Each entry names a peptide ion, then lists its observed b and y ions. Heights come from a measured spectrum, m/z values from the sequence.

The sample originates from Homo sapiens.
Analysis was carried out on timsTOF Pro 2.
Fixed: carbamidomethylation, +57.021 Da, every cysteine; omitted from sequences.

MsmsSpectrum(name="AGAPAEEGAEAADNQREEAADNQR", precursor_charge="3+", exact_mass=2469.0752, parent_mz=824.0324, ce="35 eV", mz=[368.193,626.278,665.808,683.299,794.359,1087.471], intensity=[659,1000,788,706,541,741], ann=["b5","b7","y11²⁺","b8","y14²⁺","y20²⁺"])

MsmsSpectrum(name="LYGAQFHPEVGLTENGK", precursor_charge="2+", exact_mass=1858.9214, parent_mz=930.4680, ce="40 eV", mz=[405.213,533.272,548.267,680.340,718.373,817.399,817.441,914.452,946.484,1043.495,1043.537,1312.668], intensity=[693,920,867,1000,640,747,733,320,907,573,120,667], ann=["b4","b5","y5","b6","y7","b7","y8","b8","y9","b9","y10","b12"])

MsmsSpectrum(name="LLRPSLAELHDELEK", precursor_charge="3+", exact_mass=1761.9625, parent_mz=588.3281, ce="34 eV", mz=[385.688,442.230,480.329,518.282,565.838,567.361,623.351,633.309,680.445,687.872,690.854,744.414,751.482,768.904,770.368,808.936,880.525,883.452,993.609,1083.532], intensity=[710,947,474,597,667,438,1000,465,693,737,710,886,465,631,360,438,684,833,491,246], ann=["y6²⁺","y7²⁺","b4","y4","b10²⁺","b5","b11²⁺","y5","b6","b12²⁺","y12²⁺","b13²⁺","b7","y13²⁺","y6","b14²⁺","b8","y7","b9","y9"])

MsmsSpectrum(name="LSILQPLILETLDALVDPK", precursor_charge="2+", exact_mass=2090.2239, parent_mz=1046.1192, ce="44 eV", mz=[244.166,314.207,427.292,555.350,571.345,765.487], intensity=[1000,925,702,851,642,911], ann=["y2","b3","b4","b5","y5","b7"])

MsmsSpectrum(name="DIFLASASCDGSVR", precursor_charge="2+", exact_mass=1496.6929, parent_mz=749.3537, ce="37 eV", mz=[229.118,274.187,376.187,418.241,489.271,533.268,560.308,647.340,693.298,780.331,851.368,938.400,1009.437,1122.521,1269.589], intensity=[768,909,514,345,458,162,620,430,373,845,605,479,1000,63,63], ann=["b2","y2","b3","y4","b4","y5","b5","b6","y6","y7","y8","y9","y10","y11","y12"])

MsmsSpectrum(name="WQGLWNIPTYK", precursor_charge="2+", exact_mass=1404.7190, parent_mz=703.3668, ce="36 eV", mz=[315.145,372.167,508.277,621.361,735.404,785.373,921.483,1091.588,1219.647], intensity=[313,365,1000,296,600,896,296,600,391], ann=["b2","b3","y4","y5","y6","b6","y7","y9","y10"])

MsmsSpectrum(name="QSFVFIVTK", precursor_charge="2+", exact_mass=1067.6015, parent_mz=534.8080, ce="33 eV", mz=[248.160,347.229,363.166,460.313,607.381,706.450,853.518,940.550], intensity=[491,491,764,1000,409,591,409,327], ann=["y2","y3","b3","y4","y5","y6","y7","y8"])

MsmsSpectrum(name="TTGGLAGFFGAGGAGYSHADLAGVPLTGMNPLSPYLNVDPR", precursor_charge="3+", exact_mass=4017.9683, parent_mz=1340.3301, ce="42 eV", mz=[501.267,600.310,1037.505,1252.614,1375.156,1384.722], intensity=[1000,783,410,120,554,337], ann=["b6","y5","b12","b28²⁺","b30²⁺","y12"])

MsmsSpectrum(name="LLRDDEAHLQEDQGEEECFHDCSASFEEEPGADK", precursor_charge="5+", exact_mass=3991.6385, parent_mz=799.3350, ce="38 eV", mz=[262.140,333.177,390.198,475.738,487.251,511.227,532.280,596.309,613.330,616.294,660.831,718.344,742.373,745.336,782.374,810.884,813.410,874.379,875.406,913.370,939.927,1004.448,1021.447,1057.907,1063.553,1084.464,1108.479,1122.428,1407.572,1443.090], intensity=[456,130,168,315,1000,387,247,247,195,332,298,284,226,229,168,288,123,291,116,452,195,195,31,205,164,147,205,271,110,38], ann=["y2","y3","y4","b8²⁺","y5","y9²⁺","b9²⁺","b10²⁺","b5","y6","b11²⁺","b12²⁺","b6","y7","b13²⁺","b14²⁺","b7","y8","b15²⁺","y16²⁺","b16²⁺","b17²⁺","y9","y18²⁺","b9","b18²⁺","y10","y19²⁺","b23²⁺","b24²⁺"])

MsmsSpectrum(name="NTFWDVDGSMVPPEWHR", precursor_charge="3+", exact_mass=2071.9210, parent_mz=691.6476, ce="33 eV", mz=[362.680,411.206,498.257,627.300,724.353,821.405,855.888,929.422,1051.514,1195.568,1310.595], intensity=[1000,572,310,145,400,448,400,704,269,455,221], ann=["y5²⁺","y6²⁺","y3","y4","y5","y6","y14²⁺","y15²⁺","y8","y10","y11"])

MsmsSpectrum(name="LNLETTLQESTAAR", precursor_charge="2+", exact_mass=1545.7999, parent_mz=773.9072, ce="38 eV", mz=[228.134,341.218,470.261,571.309,1077.553,1206.596,1319.680], intensity=[695,1000,276,70,666,419,100], ann=["b2","b3","b4","b5","y10","y11","y12"])

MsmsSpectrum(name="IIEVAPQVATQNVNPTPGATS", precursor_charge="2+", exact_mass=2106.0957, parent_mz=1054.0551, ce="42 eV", mz=[356.218,432.209,455.286,526.324,533.257,623.376,630.309,744.352,751.435,843.421,850.503,921.540,957.464,1022.588,1150.647,1186.570,1257.607,1264.690,1363.758,1477.801,1581.787,1675.901], intensity=[297,1000,551,93,373,449,602,195,491,186,203,525,551,373,288,356,119,441,195,85,483,76], ann=["b3","y5","b4","b5","y6","b6","y7","y8","b7","y9","b8","b9","y10","b10","b11","y12","y13","b12","b13","b14","y16","b16"])

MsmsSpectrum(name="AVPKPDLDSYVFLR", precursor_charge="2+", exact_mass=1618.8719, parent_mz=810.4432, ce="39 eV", mz=[435.271,608.340,784.435,1012.546,1224.626,1449.774], intensity=[681,1000,750,750,681,681], ann=["y3","b6","y6","y8","y10","y12"])

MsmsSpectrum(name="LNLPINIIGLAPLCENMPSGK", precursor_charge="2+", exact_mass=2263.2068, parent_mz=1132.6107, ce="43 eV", mz=[341.218,388.219,438.271,519.260,551.355,633.302,665.398,762.345,778.482,891.566,922.376,948.588,1061.672,1132.513,1132.709,1203.550,1316.634,1373.655,1486.739,1599.823], intensity=[436,443,597,409,1000,315,651,134,805,383,235,201,403,685,275,235,161,141,248,148], ann=["b3","y4","b4","y5","b5","y6","b6","y7","b7","b8","y8","b9","b10","y10","b11","y11","y12","y13","y14","y15"])